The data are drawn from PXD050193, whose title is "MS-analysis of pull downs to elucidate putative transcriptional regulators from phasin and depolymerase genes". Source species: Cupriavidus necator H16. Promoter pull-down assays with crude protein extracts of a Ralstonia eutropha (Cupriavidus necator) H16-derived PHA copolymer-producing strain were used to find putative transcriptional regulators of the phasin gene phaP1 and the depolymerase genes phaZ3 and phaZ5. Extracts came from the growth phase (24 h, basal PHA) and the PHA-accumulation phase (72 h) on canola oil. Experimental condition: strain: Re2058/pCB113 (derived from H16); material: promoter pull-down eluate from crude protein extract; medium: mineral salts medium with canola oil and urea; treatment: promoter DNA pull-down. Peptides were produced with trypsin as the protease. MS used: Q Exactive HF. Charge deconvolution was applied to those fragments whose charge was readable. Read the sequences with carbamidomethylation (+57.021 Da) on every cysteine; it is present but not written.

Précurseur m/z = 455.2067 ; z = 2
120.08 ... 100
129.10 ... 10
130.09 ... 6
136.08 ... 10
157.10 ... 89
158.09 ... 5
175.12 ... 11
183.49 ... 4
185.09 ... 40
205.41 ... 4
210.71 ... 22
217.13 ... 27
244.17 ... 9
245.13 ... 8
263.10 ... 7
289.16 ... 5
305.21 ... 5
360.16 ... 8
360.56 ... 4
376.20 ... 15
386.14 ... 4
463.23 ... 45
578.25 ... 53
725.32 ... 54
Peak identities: 120.08 is imm(F); 157.10 is a2; 158.09 is y1-NH3; 175.12 is y1; 185.09 is b2; 217.13 is int(PF-CO); 245.13 is int(PF); 263.10 is int(FD); 289.16 is y3; 360.16 is int(PFD); 376.20 is y4; 463.23 is y5; 578.25 is y6; 725.32 is y7
Top hit: SPFDSSGGR (prob. 99%)
Modified residues: none | Molecular formula: C37H56N12O15 | Calculated monoisotopic mass: 908.3988 Da | Mass error: +0.0 ppm | Explained intensity: 86% | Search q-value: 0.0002 | Source protein: Peptide chain release factor 2 (prfB, A0AAE5ZBJ8) | Position in protein: 207-215 | Observed mass: 908.399 Da | Residues the ladder does not order: S1-P2